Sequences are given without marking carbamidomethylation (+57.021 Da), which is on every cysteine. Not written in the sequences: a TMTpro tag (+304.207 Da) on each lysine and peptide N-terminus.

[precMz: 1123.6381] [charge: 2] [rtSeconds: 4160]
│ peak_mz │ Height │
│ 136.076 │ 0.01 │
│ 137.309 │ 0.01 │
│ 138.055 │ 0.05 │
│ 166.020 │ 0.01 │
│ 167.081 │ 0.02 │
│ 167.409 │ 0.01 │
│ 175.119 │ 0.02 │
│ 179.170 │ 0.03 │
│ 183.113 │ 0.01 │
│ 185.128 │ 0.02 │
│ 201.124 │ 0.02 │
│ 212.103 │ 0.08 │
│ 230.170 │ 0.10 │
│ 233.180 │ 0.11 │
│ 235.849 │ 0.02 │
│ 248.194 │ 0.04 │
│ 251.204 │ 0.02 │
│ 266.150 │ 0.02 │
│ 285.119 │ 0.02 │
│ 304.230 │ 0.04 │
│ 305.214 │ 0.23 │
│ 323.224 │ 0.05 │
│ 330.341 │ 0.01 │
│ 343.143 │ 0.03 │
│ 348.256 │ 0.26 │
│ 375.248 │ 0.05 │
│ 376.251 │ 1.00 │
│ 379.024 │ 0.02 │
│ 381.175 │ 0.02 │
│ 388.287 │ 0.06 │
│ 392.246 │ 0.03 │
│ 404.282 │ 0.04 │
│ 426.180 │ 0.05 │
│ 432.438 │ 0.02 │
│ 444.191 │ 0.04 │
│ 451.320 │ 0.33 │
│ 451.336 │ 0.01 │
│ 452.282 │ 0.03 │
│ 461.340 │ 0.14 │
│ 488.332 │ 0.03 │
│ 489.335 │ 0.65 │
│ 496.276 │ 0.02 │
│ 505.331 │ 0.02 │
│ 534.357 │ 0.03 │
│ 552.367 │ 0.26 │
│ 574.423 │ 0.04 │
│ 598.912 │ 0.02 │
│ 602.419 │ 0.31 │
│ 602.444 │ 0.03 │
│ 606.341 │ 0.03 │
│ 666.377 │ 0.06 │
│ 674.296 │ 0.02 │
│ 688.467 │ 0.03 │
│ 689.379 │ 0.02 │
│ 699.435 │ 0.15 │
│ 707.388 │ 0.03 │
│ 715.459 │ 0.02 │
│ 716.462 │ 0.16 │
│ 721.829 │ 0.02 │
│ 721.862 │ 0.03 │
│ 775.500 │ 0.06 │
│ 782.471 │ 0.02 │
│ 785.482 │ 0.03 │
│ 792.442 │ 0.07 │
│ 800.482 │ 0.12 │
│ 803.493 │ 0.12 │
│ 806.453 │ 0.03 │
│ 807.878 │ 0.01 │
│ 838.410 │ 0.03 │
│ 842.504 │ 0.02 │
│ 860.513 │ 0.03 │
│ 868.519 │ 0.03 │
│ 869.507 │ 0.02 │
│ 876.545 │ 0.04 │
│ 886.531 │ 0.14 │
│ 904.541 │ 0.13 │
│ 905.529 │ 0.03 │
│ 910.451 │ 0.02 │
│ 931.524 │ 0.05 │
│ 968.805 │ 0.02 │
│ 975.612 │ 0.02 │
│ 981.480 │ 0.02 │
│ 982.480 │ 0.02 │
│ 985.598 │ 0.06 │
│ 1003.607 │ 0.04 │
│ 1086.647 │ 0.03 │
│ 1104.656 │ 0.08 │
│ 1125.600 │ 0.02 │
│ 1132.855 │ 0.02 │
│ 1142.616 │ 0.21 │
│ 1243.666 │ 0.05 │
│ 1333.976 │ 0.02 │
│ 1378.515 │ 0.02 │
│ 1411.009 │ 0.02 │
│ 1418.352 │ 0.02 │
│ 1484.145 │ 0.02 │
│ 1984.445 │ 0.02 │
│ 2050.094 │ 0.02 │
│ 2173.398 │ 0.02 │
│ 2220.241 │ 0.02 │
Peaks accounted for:
y1	451.320
y2	552.367
y3	699.435
y4	800.482
y5	931.524
y7	1142.616
y8	1243.666
b1	376.251
b2	489.335
b3	602.419
b4	716.462
b5	803.493
b6	904.541
b7	1003.607
b8	1104.656
y2-H2O	534.357
y4-H2O	782.471
y7-NH3	1125.600
b5-H2O	785.482
b6-H2O	886.531
b7-H2O	985.598
b8-H2O	1086.647
a1	348.256
a2	461.340
a3	574.423
a4	688.467
a5	775.500
a6	876.545
a7	975.612
internal TV-H2O	183.113
internal TV	201.124
internal PN	212.103
internal PNM	343.143
internal TPNM	444.191
tag ion	305.214
Best match: AIINSTVTPNMTFTK
Posterior probability: 0.99
Chemical formula: C88[13C]14H170N20[15N]4O29S | Precursor mass error: -0.9 ppm | Matched intensity: 73% | Cleavages seen: 13 of 14 | Order not fixed by the main ion series: P9-N10

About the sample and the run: The material is from Rattus norvegicus. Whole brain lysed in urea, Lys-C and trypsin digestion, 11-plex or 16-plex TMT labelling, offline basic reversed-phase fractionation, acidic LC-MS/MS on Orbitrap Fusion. Sample conditions: material: whole brain. Protease: trypsin. MS/MS on Orbitrap Fusion, fragmentation by HCD.